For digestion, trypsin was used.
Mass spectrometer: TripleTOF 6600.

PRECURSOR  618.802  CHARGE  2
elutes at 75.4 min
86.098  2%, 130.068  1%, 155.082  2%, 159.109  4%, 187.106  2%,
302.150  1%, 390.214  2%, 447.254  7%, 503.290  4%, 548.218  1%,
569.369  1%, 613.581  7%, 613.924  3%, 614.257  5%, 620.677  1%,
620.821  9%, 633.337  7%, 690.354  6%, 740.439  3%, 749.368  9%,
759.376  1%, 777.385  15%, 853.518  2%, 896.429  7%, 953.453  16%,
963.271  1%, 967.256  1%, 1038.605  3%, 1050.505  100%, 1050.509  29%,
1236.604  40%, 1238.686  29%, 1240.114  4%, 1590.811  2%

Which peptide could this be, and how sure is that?
SVPGFMDLASGR - 99%

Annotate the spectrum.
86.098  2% Imm-L/I, 130.068  1% unassigned, 155.082  2% int(PG), 159.109  4% unassigned, 187.106  2% b2,
302.150  1% y3-NH3, 390.214  2% y4, 447.254  7% unassigned, 503.290  4% y5, 548.218  1% int(PGFMD),
569.369  1% unassigned, 613.581  7% unassigned, 613.924  3% unassigned, 614.257  5% unassigned, 620.677  1% unassigned,
620.821  9% unassigned, 633.337  7% unassigned, 690.354  6% unassigned, 740.439  3% unassigned, 749.368  9% y7,
759.376  1% unassigned, 777.385  15% unassigned, 853.518  2% unassigned, 896.429  7% y8, 953.453  16% y9,
963.271  1% unassigned, 967.256  1% unassigned, 1038.605  3% unassigned, 1050.505  100% y10, 1050.509  29% unassigned,
1236.604  40% precursor, 1238.686  29% unassigned, 1240.114  4% unassigned, 1590.811  2% unassigned

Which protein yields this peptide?
Polysaccharide biosynthesis protein CapD (capD2, A0A3M3XS86), residues 254 to 265 (shared; other genes: 13).

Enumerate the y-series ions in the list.
y4, y5, y7, y8, y9 and y10.